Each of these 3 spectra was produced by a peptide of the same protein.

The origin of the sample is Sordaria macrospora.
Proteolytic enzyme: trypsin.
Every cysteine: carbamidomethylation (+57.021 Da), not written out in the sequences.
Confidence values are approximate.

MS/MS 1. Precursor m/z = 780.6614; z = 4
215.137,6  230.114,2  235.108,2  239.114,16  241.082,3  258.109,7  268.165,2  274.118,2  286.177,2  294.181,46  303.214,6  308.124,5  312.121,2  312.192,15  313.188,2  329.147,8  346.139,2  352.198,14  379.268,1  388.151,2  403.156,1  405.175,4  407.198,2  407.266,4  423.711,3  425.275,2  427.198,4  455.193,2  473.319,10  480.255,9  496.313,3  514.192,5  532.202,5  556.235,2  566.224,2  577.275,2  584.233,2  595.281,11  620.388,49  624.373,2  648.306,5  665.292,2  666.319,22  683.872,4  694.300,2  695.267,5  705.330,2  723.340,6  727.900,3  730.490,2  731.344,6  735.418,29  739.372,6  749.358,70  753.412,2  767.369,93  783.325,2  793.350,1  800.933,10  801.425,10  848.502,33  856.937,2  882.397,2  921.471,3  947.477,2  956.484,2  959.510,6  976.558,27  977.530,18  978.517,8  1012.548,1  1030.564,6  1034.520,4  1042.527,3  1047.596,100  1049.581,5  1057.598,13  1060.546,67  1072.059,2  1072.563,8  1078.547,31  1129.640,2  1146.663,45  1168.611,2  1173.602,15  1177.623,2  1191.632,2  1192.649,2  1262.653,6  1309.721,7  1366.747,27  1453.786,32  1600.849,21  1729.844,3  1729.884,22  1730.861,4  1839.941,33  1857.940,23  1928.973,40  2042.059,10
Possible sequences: {"THLQDATPLTLAQEFSGYVAQLDFGIKR": 0.99}
Ion assignments: 215.137 -> LT internal | 230.114 -> QE-28 internal | 235.108 -> FS internal | 239.114 -> b2 | 258.109 -> QE internal | 268.165 -> TLA-18 internal | 286.177 -> TLA internal | 294.181 -> TPL-18 internal | 303.214 -> y2 | 308.124 -> SGY internal | 312.192 -> TPL internal | 313.188 -> LAQ internal | 329.147 -> AQE internal | 352.198 -> b3 | 405.175 -> QEF internal | 423.711 -> b8-18(2+) | 425.275 -> PLTL internal | 455.193 -> FSGY internal | 473.319 -> y4 | 480.255 -> b4 | 496.313 -> PLTLA internal | 577.275 -> b5-18 | 595.281 -> b5 | 620.388 -> y5 | 624.373 -> PLTLAQ internal | 648.306 -> b6-18 | 666.319 -> b6 | 683.872 -> y12(2+) | 735.418 -> y6 | 739.372 -> a7 | 749.358 -> b7-18 | 767.369 -> b7 | 800.933 -> y14(2+) | 848.502 -> y7 | 856.937 -> y15-17(2+) | 956.484 -> y17-17(2+) | 976.558 -> y8 | 1012.548 -> y18-18(2+) | 1030.564 -> y9-17 | 1047.596 -> y9 | 1060.546 -> b10-18 | 1072.059 -> y19(2+) | 1078.547 -> b10 | 1129.640 -> y10-17 | 1146.663 -> y10 | 1168.611 -> y21-17(2+) | 1191.632 -> b11 | 1262.653 -> b12 | 1309.721 -> y11 | 1366.747 -> y12 | 1453.786 -> y13 | 1600.849 -> y14 | 1729.884 -> y15 | 1839.941 -> y16-18 | 1857.940 -> y16 | 1928.973 -> y17 | 2042.059 -> y18

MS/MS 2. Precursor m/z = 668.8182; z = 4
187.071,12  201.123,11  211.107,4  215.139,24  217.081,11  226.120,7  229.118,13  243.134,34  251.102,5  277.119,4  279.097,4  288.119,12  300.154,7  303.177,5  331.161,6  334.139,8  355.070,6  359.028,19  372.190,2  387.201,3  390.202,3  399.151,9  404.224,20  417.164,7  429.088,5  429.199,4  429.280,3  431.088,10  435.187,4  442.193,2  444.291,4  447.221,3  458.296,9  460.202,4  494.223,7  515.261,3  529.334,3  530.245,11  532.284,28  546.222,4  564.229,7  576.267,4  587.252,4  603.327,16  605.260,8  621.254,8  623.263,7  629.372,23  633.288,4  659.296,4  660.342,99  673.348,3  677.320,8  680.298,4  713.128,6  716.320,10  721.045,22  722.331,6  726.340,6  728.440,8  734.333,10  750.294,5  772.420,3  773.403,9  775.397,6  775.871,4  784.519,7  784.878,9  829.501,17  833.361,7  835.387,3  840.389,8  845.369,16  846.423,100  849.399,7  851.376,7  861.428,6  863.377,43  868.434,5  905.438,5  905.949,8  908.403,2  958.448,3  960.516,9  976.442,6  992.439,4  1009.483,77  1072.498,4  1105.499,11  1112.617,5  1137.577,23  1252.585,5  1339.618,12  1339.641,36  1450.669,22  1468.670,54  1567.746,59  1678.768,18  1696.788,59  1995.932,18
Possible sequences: {"IETDAFGEIEVESDKYWGAQTQR": 0.99}
Ion assignments: 187.071 -> DA internal | 201.123 -> EV-28 internal | 211.107 -> EV-18 internal | 215.139 -> a2 | 217.081 -> TD internal | 229.118 -> EV internal | 243.134 -> b2 | 288.119 -> TDA internal | 300.154 -> GEI internal | 303.177 -> y2 | 331.161 -> SDK internal | 334.139 -> DAF internal | 387.201 -> y3-17 | 404.224 -> y3 | 417.164 -> ETDA internal | 429.199 -> GEIE internal | 435.187 -> TDAF internal | 447.221 -> y11(3+) | 460.202 -> ESDK internal | 494.223 -> SDKY internal | 515.261 -> y4-17 | 530.245 -> b5 | 532.284 -> y4 | 603.327 -> y5 | 659.296 -> b6-18 | 660.342 -> y6 | 677.320 -> b6 | 716.320 -> b7-18 | 734.333 -> b7 | 775.871 -> y13-17(2+) | 835.387 -> a8 | 840.389 -> y14-17(2+) | 845.369 -> b8-18 | 846.423 -> y7 | 863.377 -> b8 | 905.438 -> y15(2+) | 958.448 -> b9-18 | 1009.483 -> y8 | 1105.499 -> b10 | 1137.577 -> y9 | 1339.641 -> y11 | 1450.669 -> y12-18 | 1468.670 -> y12 | 1567.746 -> y13 | 1678.768 -> y14-18 | 1696.788 -> y14 | 1995.932 -> y17
Looks chimeric with: EFLVNEEDTVTVGQGIVR (3+), giving 277.119 -> b2 | 390.202 -> b3 | 444.291 -> y4 | 629.372 -> y6 | 728.440 -> y7

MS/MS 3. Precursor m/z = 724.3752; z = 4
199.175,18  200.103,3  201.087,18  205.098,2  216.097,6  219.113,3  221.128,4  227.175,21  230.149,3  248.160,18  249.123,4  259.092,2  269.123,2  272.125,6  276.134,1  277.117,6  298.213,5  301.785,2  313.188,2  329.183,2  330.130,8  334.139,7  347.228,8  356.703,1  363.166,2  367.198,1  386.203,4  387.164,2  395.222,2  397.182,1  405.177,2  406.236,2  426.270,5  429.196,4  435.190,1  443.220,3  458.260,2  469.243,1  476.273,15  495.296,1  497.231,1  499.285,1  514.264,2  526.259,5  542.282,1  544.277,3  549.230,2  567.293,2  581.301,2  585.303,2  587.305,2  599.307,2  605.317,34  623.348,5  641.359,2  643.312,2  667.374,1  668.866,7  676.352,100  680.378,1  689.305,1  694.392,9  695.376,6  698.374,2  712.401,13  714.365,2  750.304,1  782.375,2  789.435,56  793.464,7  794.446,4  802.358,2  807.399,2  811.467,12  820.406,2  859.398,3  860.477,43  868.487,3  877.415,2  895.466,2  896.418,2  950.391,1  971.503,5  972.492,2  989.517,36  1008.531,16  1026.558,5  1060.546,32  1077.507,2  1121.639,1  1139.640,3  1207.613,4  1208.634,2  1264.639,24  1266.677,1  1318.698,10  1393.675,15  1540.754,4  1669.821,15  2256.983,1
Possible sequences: {"LLAQGGTAVGTGINTFEGFAEAIAEEVTK": 0.99}
Ion assignments: 200.103 -> AQ internal | 201.087 -> AE internal | 205.098 -> GF internal | 216.097 -> NT internal | 219.113 -> FA internal | 221.128 -> TF-28 internal | 227.175 -> b2 | 230.149 -> y2-18 | 248.160 -> y2 | 249.123 -> TF internal | 259.092 -> EE internal | 272.125 -> AEA internal | 276.134 -> GFA internal | 277.117 -> FE internal | 298.213 -> b3 | 313.188 -> LAQ internal | 329.183 -> INT internal | 330.130 -> AEE internal | 334.139 -> FEG internal | 347.228 -> y3 | 363.166 -> NTF internal | 386.203 -> TGIN internal | 395.222 -> y7(2+) | 405.177 -> EGFA internal | 426.270 -> b4 | 429.196 -> AEEV internal | 435.190 -> TFEG internal | 458.260 -> y4-18 | 476.273 -> y4 | 587.305 -> y5-18 | 605.317 -> y5 | 623.348 -> b7-18 | 641.359 -> b7 | 676.352 -> y6 | 694.392 -> b8-18 | 695.376 -> b8-17 | 712.401 -> b8 | 789.435 -> y7 | 793.464 -> b9-18 | 794.446 -> b9-17 | 811.467 -> b9 | 860.477 -> y8 | 868.487 -> b10 | 971.503 -> y9-18 | 972.492 -> y9-17 | 989.517 -> y9 | 1026.558 -> b12 | 1060.546 -> y10 | 1121.639 -> b13-18 | 1139.640 -> b13 | 1207.613 -> y11 | 1264.639 -> y12 | 1393.675 -> y13 | 1540.754 -> y14

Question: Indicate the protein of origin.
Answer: fumarate hydratase (SMACR_05224, A0A8S8ZTA8).

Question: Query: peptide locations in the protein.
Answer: IETDAFGEIEVESDKYWGAQTQR (69-91), THLQDATPLTLAQEFSGYVAQLDFGIKR (253-280), LLAQGGTAVGTGINTFEGFAEAIAEEVTK (290-318).

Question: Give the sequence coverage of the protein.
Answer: Coverage: 80 of 533 residues, 15%.